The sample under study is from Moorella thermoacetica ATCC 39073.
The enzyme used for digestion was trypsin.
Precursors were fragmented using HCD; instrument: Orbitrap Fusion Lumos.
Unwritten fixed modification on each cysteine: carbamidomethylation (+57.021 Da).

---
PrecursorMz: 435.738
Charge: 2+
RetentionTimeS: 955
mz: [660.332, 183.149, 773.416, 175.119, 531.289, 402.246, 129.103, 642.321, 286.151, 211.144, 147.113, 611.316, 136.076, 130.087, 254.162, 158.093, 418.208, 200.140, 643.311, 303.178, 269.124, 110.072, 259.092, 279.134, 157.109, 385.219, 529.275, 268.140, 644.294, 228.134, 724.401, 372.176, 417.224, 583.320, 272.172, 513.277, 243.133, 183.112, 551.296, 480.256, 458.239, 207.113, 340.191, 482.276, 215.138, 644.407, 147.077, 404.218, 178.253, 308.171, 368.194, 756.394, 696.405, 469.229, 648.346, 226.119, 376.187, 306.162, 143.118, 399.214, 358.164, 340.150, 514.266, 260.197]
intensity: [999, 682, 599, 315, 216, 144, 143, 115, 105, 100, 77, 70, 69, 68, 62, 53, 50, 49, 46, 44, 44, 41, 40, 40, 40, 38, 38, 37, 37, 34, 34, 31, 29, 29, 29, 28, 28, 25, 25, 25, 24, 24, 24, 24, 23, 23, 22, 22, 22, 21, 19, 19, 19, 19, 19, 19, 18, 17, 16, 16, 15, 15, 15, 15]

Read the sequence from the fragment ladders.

Since the precursor at m/z 435.738 has charge 2+, its neutral mass is 869.461 Da.

The y series goes from the C-terminus, and its starting value is water plus a proton (19.018):
y1 175.119: +156.101 = R
y2 303.178: +128.059 = Q
y3 402.246: +99.068 = V
y4 531.289: +129.043 = E
y5 660.332: +129.043 = E
y6 773.416: +113.084 = L/I
Mass difference, last y ion to MH+: 97.05 = P

b ions in order from the N-terminus, measured from a proton (1.007):
b2 211.144: +210.137 = a gap that may be L/I + P (this step gives no order)
b4 469.229: +258.085 = tentatively E + E
Between the last b ion and the whole peptide (MH+ - H2O): 383.23 = residues left unassigned

The peptide comes out as PIEEVQR, calculated mass 869.461 Da. Note that the steps do not separate L from I.

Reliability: confident
Annotation: y1-H2O at 157.109, y1-NH3 at 158.093, y1 at 175.119, a2 at 183.149, int VQ-CO at 200.140, b2 at 211.144, int IE-CO at 215.138, int VQ at 228.134, int IE at 243.133, int EE at 259.092, y2-NH3 at 286.151, y2 at 303.178, int EEV-H2O at 340.150, int EEV at 358.164, int IEE at 372.176, y3-NH3 at 385.219, y3 at 402.246, b4 at 469.229, y4-H2O at 513.277, y4-NH3 at 514.266, y4 at 531.289, y5-H2O at 642.321, y5-NH3 at 643.311, y5 at 660.332, y6-NH3 at 756.394, y6 at 773.416